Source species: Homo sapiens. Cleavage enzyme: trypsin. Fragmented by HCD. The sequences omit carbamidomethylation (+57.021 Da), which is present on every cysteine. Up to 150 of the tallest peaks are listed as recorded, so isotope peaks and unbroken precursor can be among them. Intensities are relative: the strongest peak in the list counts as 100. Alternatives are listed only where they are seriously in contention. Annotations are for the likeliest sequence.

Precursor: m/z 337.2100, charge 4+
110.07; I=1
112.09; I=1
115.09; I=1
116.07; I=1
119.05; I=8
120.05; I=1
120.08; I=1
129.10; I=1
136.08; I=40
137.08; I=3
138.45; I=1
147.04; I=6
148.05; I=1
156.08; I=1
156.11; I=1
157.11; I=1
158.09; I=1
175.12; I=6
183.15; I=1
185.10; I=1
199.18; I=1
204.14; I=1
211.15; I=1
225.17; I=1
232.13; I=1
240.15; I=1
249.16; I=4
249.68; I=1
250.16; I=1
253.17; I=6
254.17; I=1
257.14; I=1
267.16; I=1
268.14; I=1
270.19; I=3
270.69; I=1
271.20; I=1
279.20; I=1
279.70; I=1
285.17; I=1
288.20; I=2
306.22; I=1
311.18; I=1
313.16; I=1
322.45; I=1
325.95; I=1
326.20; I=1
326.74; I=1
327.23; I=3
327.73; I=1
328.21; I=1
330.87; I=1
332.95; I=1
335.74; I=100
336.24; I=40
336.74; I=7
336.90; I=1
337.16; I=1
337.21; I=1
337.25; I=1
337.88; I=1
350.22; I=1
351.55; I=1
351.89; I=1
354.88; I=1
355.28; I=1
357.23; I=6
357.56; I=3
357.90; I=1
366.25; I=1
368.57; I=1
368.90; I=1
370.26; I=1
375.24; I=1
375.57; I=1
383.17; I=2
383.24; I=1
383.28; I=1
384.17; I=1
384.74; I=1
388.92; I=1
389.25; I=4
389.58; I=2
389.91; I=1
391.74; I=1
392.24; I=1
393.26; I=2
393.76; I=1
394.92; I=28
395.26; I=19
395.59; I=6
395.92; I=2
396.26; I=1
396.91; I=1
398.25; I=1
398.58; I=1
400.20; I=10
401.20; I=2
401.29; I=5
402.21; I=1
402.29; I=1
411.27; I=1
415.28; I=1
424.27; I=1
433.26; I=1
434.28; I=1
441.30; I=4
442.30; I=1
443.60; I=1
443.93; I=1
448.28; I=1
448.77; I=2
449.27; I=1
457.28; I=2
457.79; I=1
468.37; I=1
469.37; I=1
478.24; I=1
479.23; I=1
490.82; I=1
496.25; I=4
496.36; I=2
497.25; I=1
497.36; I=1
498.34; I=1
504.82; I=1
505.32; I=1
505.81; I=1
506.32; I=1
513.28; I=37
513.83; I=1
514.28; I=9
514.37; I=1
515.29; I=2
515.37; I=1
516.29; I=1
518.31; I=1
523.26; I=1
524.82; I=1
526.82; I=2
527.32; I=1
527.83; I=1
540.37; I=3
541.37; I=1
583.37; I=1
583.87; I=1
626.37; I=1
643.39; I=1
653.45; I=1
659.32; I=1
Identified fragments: 112.09 (immonium R-NH3), 136.08 (immonium Y), 137.08 (immonium Y M+1), 157.11 (y1-H2O), 158.09 (y1-NH3), 175.12 (y1), 249.16 (a2), 250.16 (a2 M+1), 270.19 (y2-H2O), 270.69 (y4-NH3 2+), 271.20 (y2-H2O M+1), 279.20 (y4 2+), 279.70 (y4 2+ M+1), 285.17 (internal-RQ), 288.20 (y2), 327.23 (y5-NH3 2+), 327.73 (y5-NH3 2+ M+1), 337.21 (prec 4+), 357.23 (y8 3+), 357.56 (y8 3+ M+1), 357.90 (y8 3+ M+2), 383.28 (y3-H2O), 384.74 (y6-NH3 2+), 393.26 (y6 2+), 393.76 (y6 2+ M+1), 394.92 (y9 3+), 395.26 (y9 3+ M+1), 395.59 (y9 3+ M+2), 395.92 (y9 3+ M+3), 398.25 (internal-LRQ), 400.20 (internal-RQD), 401.20 (internal-RQD M+1), 401.29 (y3), 402.21 (internal-RQD M+2), 402.29 (y3 M+1), 433.26 (b3), 448.28 (y7-H2O 2+), 448.77 (y7-NH3 2+), 449.27 (prec 3+), 457.28 (y7 2+), 457.79 (y7 2+ M+1), 496.36 (internal-LRLI), 497.36 (internal-LRLI M+1), 513.28 (internal-LRQD), 514.28 (internal-LRQD M+1), 515.29 (internal-LRQD M+2), 516.29 (internal-LRQD M+3), 526.82 (y8-NH3 2+), 527.32 (y8-NH3 2+ M+1), 527.83 (y8-NH3 2+ M+2), 540.37 (y4-NH3), 541.37 (y4-NH3 M+1), 583.37 (y9-NH3 2+), 583.87 (y9-NH3 2+ M+1), 653.45 (y5-NH3), 659.32 (b5-NH3)
Matches:
1. YLRQDLRLIR	fairly confident, 90%
Explained intensity: 49%
Bonds covered: 8 of 9
Precursor neutral mass: 1344.811 Da